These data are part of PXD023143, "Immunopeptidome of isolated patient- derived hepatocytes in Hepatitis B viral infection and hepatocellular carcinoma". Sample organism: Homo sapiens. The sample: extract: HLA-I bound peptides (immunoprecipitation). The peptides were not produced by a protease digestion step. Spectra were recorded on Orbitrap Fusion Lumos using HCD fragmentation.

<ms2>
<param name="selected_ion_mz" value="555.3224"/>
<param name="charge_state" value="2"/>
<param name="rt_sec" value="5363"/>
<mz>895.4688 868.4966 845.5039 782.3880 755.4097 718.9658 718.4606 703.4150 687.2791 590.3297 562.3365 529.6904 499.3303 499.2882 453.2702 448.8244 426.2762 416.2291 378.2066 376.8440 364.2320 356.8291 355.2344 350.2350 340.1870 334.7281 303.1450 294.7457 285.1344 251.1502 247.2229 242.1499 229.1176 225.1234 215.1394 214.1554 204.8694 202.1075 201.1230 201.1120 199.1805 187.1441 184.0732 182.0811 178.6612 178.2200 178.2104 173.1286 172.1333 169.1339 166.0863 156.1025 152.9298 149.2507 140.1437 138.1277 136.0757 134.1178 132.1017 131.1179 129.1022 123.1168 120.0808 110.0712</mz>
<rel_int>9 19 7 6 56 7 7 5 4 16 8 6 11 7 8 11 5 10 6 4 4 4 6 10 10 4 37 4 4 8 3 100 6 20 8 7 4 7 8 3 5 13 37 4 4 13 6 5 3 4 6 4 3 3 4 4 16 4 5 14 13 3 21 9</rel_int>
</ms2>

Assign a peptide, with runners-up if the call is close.
LQIPEIIHF 99%

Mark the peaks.
110.0712,imm. H
120.0808,imm. F
166.0863,y1
214.1554,a2
225.1234,b2-NH3
242.1499,b2
251.1502,internal IH
285.1344,y2-H2O
303.1450,y2
340.1870,internal IPE
355.2344,b3
364.2320,internal IIH
378.2066,y6²⁺
416.2291,y3
453.2702,internal IPEI
590.3297,internal PEIIH
755.4097,y6
868.4966,y7

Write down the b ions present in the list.
b2 and b3.

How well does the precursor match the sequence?
Referenced to the computed m/z of 555.3213, the error is +2.0 ppm.